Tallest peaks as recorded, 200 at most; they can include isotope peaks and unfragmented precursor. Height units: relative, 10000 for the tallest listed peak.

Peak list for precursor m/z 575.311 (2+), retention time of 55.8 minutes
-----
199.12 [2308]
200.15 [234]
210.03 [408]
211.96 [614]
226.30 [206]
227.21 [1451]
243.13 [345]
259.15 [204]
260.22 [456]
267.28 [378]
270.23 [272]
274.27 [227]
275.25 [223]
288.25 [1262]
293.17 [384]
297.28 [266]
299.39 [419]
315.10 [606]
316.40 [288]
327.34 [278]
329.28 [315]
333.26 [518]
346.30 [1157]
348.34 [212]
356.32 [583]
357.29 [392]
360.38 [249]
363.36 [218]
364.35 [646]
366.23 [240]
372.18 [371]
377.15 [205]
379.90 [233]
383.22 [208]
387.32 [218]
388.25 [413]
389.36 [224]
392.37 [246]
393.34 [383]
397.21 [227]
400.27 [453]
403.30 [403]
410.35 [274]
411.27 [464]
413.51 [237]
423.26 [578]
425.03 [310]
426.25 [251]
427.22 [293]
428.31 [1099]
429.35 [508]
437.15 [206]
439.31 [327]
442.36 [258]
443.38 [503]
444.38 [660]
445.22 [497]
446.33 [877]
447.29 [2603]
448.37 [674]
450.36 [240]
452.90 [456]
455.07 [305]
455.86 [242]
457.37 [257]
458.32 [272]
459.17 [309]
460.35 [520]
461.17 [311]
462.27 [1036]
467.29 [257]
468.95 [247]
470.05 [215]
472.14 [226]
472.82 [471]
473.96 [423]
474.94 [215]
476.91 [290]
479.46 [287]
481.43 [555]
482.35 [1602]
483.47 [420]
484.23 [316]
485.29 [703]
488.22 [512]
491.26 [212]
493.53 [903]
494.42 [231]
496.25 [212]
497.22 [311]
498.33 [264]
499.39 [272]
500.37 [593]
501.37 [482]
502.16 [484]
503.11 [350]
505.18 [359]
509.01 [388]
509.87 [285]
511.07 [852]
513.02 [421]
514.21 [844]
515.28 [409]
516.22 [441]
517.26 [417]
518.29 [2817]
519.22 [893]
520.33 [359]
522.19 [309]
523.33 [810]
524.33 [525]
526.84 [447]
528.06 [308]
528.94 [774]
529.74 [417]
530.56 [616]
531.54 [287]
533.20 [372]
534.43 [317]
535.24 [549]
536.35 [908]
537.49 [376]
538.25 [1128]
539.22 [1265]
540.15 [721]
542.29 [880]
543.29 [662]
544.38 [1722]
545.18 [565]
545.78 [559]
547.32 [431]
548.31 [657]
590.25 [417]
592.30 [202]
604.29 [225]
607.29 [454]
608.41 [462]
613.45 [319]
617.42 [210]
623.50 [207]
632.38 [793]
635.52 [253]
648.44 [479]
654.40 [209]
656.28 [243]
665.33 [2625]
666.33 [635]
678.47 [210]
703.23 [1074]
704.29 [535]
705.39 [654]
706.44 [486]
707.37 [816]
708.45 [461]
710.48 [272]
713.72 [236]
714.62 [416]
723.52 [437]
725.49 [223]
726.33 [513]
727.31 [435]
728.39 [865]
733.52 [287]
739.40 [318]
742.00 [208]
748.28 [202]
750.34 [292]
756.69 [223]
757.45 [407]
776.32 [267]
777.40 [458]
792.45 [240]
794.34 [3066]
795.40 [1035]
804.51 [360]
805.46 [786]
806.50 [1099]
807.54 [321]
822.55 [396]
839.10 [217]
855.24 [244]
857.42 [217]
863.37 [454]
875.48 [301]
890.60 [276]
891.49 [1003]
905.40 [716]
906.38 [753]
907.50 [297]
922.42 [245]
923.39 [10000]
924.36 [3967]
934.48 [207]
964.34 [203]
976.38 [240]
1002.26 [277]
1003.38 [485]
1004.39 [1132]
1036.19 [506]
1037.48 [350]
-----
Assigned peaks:
- a_2, 199.12
- b_2, 227.21
- y_3, 346.30
- y_4, 447.29
- y_4 13C, 448.37
- y_8^2+, 462.27
- y_5, 518.29
- y_5 13C, 519.22
- y_6, 665.33
- y_6 13C, 666.33
- b_6, 703.23
- b_6 13C, 704.29
- y_7, 794.34
- y_7 13C, 795.40
- b_8-H2O, 857.42
- y_8, 923.39
- y_8 13C, 924.36
Leading candidate: LIEEFATAQK
Confidence in the match: 99%
PTMs: none
Chemical formula: C52H84N12O17
Theoretical neutral mass: 1148.6077 Da
Matched intensity: 31%
Bond coverage: 6 of 9
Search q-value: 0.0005
Neutral mass: 1148.607 Da

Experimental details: The sample was taken from Drosophila melanogaster. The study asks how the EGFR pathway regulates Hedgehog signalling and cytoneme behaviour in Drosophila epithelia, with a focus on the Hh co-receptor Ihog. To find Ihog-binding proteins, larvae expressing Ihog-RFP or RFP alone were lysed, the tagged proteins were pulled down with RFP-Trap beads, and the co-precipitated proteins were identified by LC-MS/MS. Conditions of this sample: material: whole larvae; genotype: act-Gal4, Gal80ts > UAS-Ihog-RFP; treatment: RFP-Trap pull-down of Ihog-RFP; time: 18 h transgene expression; extract: RFP-Trap immunoprecipitate. The protein sample was treated with trypsin for digestion. Tandem mass spectra were obtained on LTQ Orbitrap Velos by means of CID fragmentation. Low-resolution MS/MS; allow 0.5 m/z on fragment masses.